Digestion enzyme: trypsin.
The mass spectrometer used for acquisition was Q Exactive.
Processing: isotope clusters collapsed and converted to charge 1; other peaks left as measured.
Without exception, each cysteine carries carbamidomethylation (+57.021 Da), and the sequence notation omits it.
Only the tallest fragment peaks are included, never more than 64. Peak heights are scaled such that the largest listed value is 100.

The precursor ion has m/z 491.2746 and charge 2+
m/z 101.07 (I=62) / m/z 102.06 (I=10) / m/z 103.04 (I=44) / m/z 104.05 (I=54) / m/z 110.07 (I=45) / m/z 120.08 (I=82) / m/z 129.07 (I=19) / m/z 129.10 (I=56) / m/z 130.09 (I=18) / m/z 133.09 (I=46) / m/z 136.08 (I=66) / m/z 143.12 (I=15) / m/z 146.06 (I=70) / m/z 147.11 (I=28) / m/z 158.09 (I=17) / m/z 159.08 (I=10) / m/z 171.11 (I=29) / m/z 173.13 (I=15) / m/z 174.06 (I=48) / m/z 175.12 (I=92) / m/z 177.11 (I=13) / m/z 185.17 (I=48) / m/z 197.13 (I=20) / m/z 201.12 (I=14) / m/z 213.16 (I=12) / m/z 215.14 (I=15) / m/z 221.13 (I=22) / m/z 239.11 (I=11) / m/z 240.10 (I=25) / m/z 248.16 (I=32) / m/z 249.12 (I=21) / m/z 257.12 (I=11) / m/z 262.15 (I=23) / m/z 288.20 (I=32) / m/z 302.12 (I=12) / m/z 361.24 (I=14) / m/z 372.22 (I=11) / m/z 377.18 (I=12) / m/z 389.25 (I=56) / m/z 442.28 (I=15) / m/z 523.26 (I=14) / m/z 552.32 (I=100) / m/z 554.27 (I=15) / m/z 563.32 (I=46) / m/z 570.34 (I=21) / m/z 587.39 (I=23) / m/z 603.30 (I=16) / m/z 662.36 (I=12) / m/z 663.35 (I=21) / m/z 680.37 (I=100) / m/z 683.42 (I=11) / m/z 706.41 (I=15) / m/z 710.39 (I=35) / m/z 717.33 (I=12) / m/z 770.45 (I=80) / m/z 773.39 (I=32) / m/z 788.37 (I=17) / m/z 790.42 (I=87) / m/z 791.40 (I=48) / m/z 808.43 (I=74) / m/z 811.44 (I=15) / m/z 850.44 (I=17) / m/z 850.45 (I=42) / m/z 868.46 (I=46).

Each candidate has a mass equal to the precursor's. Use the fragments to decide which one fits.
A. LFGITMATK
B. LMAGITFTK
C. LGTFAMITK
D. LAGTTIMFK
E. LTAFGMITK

It's C: LGTFAMITK. Matched fragment ions of the b and y series: 4 for A, 3 for B, 8 for C, 2 for D and 5 for E.

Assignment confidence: almost certain
Identified fragments:
imm F: 120.08
y1-H2O: 129.10
imm M: 104.05
y5: 563.32
y8: 868.46
y8-H2O: 850.45
y6: 710.39
y2: 248.16
b2: 171.11
y1: 147.11
y1-NH3: 130.09
b6-H2O: 603.30
a2: 143.12
y7: 811.44
y3: 361.24
internal GTFA: 377.18